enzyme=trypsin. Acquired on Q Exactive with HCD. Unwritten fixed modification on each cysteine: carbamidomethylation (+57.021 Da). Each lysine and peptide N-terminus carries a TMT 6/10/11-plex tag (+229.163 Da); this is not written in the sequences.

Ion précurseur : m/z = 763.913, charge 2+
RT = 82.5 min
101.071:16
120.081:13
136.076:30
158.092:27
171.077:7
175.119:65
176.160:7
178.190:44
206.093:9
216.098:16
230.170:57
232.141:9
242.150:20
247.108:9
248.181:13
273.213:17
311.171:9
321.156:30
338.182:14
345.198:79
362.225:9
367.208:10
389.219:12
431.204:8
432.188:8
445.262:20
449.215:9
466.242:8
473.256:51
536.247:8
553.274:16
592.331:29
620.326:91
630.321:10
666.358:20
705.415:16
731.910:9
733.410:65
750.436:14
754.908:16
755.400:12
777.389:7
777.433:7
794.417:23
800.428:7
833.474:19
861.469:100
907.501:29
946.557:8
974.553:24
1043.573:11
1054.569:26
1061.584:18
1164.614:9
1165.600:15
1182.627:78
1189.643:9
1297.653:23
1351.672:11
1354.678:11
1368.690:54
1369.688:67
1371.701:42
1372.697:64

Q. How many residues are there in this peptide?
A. The peptide is 10 residues long.

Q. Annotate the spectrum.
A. y1 175.12, y2 338.18, y3 466.24, y4 553.27, y5 666.36, y6 794.42, y7 907.50, y8 1054.57, y9 1182.63, b1 345.20, b2 473.26, b3 620.33, b4 733.41, b5 861.47, b6 974.55, b7 1061.58, b8 1189.64, y1-NH3 158.09, y2-NH3 321.16, y3-NH3 449.22, y4-NH3 536.25, y6-NH3 777.39, y9-H2O 1164.61, y9-NH3 1165.60, b7-H2O 1043.57, a2 445.26, a3 592.33, a4 705.42, a5 833.47, a6 946.56, parent-H2O²⁺ 754.91, parent-NH3²⁺ 755.40, int SQ 216.10, int LQ 242.15, int QFL 389.22, Imm-Q 101.07, Imm-F 120.08, Imm-Y 136.08, whole tag 230.17

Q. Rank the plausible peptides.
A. DQFLQLSQYR (99%)

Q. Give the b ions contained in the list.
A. b1, b2, b3, b4, b5, b6, b7 and b8.

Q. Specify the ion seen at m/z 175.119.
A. Peak m/z 175.119 -> y1: the last residue (R), charge 1+.